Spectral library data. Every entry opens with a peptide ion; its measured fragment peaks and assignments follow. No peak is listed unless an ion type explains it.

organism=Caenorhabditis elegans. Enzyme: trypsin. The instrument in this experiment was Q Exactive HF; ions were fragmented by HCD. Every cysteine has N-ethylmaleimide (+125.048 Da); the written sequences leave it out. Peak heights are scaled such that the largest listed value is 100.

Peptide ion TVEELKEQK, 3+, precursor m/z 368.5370
84.045 : 28 (imm. E-H2O)
84.081 : 29 (imm. K-NH3)
86.097 : 22 (imm. L/I)
101.071 : 12 (imm. Q)
102.055 : 11 (imm. E)
129.102 : 47 (y1-H2O)
130.086 : 7 (y1-NH3)
147.113 : 15 (y1)
173.129 : 100 (a2)
183.113 : 4 (b2-H2O)
201.123 : 26 (b2)
229.118 : 9 (int(VE))
231.098 : 10 (int(EE-CO))
241.082 : 6 (int(EE-H2O))
242.186 : 4 (int(LK))
257.161 : 7 (y2-H2O)
258.145 : 10 (y2-NH3)
259.093 : 9 (int(EE))
275.171 : 8 (y2)
323.200 : 8 (y5++)
358.160 : 3 (int(VEE))
378.716 : 6 (y6-H2O++)
386.204 : 10 (y3-H2O)
387.721 : 3 (y6++)
404.215 : 8 (y3)
443.238 : 42 (y7-H2O++)
452.243 : 16 (y7++)
500.273 : 2 (int(EELK))
501.777 : 14 (y8++)
514.298 : 2 (y4-H2O)
515.279 : 2 (y4-NH3)
532.310 : 11 (y4)
645.393 : 12 (y5)
756.430 : 2 (y6-H2O)
774.436 : 10 (y6)
903.481 : 6 (y7)
Estimated confidence: confident, 99%

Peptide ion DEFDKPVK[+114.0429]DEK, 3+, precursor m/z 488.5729
102.055 : 14 (imm. E)
120.081 : 32 (imm. F)
129.102 : 86 (y1-H2O)
130.086 : 6 (y1-NH3)
147.113 : 14 (y1)
217.082 : 100 (a2)
235.108 : 5 (int(FD-CO))
244.129 : 16 (int(DK))
245.077 : 45 (b2)
258.145 : 22 (y2-H2O)
263.102 : 4 (int(FD))
276.155 : 27 (y2)
358.172 : 3 (int(K[+114.0429]D))
391.180 : 8 (y3)
415.224 : 8 (y6++)
439.266 : 5 (int(PVK[+114.0429]))
479.272 : 21 (y7++)
536.786 : 16 (y8++)
554.294 : 9 (int(PVK[+114.0429]D))
601.313 : 4 (y9-H2O++)
610.319 : 49 (y9++)
633.320 : 13 (y4)
665.836 : 3 (y10-H2O++)
666.335 : 4 (y10-H2O++ isotope)
683.336 : 4 (int(PVK[+114.0429]DE))
732.388 : 5 (y5)
811.431 : 4 (y6-H2O)
829.442 : 70 (y6)
957.537 : 4 (y7)
1073.526 : 2 (b8)
Estimated confidence: confident, 99%

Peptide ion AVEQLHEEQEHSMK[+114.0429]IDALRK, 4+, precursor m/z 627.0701
416.298 : 9 (y3)
487.335 : 47 (y4)
508.252 : 9 (int(EQLH))
588.332 : 15 (y9++)
602.362 : 45 (y5)
655.658 : 45 (y15+++)
656.860 : 15 (y10++)
693.354 : 19 (y16+++)
715.447 : 27 (y6)
736.038 : 8 (y17+++)
736.367 : 19 (y17+++ isotope)
779.053 : 100 (y18+++)
812.076 : 27 (y19+++)
849.935 : 13 (y13++)
905.450 : 12 (y14-H2O++)
914.453 : 34 (y14++)
957.584 : 16 (y7)
982.984 : 37 (y15++)
1039.524 : 14 (y16++)
1088.622 : 13 (y8)
1175.658 : 20 (y9)
Estimated confidence: confident, 99%

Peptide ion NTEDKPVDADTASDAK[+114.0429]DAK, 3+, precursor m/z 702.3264
145.097 : 7 (int(TA-CO))
147.113 : 6 (y1)
159.076 : 5 (int(AS))
173.092 : 6 (int(TA))
187.071 : 6 (int(DA))
188.103 : 26 (a2)
198.087 : 6 (b2-H2O)
199.071 : 9 (b2-NH3)
216.098 : 34 (b2)
217.082 : 5 (int(DT))
218.150 : 22 (y2)
244.129 : 5 (int(DK))
302.098 : 5 (int(DAD))
312.155 : 6 (int(PVD))
327.130 : 6 (b3-H2O)
333.177 : 12 (y3)
345.141 : 4 (b3)
424.709 : 5 (y7++)
429.209 : 10 (int(DAK[+114.0429]))
460.167 : 8 (b4)
498.219 : 8 (int(PVDAD))
534.235 : 8 (b10-H2O++)
534.733 : 8 (b10-NH3++)
543.241 : 7 (b10++)
575.314 : 15 (y4)
584.759 : 14 (b11-H2O++)
588.261 : 4 (b5)
593.764 : 12 (b11++)
646.351 : 26 (y5)
750.352 : 4 (y14-H2O++)
759.357 : 6 (y14++)
761.378 : 35 (y6)
784.383 : 7 (b7)
830.401 : 4 (y7-H2O)
848.410 : 100 (y7)
899.409 : 11 (b8)
919.448 : 48 (y8)
936.433 : 7 (y17-H2O++)
945.440 : 9 (y17++)
953.421 : 9 (b9-NH3)
970.446 : 6 (b9)
1020.496 : 19 (y9)
1068.452 : 4 (b10-NH3)
1085.474 : 20 (b10)
1135.521 : 10 (y10)
1186.524 : 4 (b11)
1206.557 : 5 (y11)
1321.586 : 4 (y12)
1517.712 : 5 (y14)
Estimated confidence: confident, 99%

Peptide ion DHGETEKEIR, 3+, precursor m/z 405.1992
84.045 : 100 (imm. E-H2O)
84.081 : 66 (imm. K-NH3)
86.097 : 15 (imm. L/I)
102.055 : 51 (imm. E)
110.072 : 44 (imm. H)
127.050 : 13 (b2++)
175.119 : 31 (y1)
225.098 : 29 (a2)
253.093 : 79 (b2)
264.661 : 13 (y4-NH3++)
273.174 : 14 (y4++)
288.203 : 60 (y2)
310.114 : 13 (b3)
366.856 : 49 (y9+++)
388.219 : 25 (y6++)
399.195 : 43 (prec-H2O+++)
417.250 : 60 (y3)
439.157 : 17 (b4)
472.246 : 14 (y8-H2O++)
481.251 : 62 (y8++)
522.195 : 16 (b5-H2O)
540.206 : 17 (b5)
545.341 : 42 (y4)
669.248 : 10 (b6)
674.382 : 12 (y5)
775.430 : 12 (y6)
Estimated confidence: confident, 99%

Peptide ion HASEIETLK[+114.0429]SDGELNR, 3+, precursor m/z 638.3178
175.119 : 9 (y1)
181.108 : 7 (a2)
187.071 : 4 (int(GE))
187.144 : 4 (int(TL-CO))
189.087 : 5 (int(SE-CO))
209.103 : 21 (b2)
215.139 : 7 (int(TL))
217.082 : 8 (int(SE))
228.134 : 4 (int(LN))
231.098 : 4 (int(ET))
243.135 : 6 (int(EI))
289.162 : 6 (y2)
375.675 : 4 (b7-H2O++)
402.246 : 9 (y3)
425.178 : 11 (b4)
510.267 : 5 (a5)
516.757 : 14 (y8++)
538.263 : 15 (b5)
573.299 : 4 (y9++)
588.311 : 37 (y5)
623.822 : 8 (y10++)
632.312 : 4 (prec-H2O+++)
667.304 : 23 (b6)
703.337 : 27 (y6)
750.341 : 21 (b7-H2O)
768.351 : 22 (b7)
772.358 : 4 (y7-H2O)
790.369 : 100 (y7)
853.438 : 5 (a8)
863.427 : 14 (b8-H2O)
881.437 : 17 (b8)
1032.507 : 28 (y8)
1145.595 : 6 (y9)
Estimated confidence: confident, 99%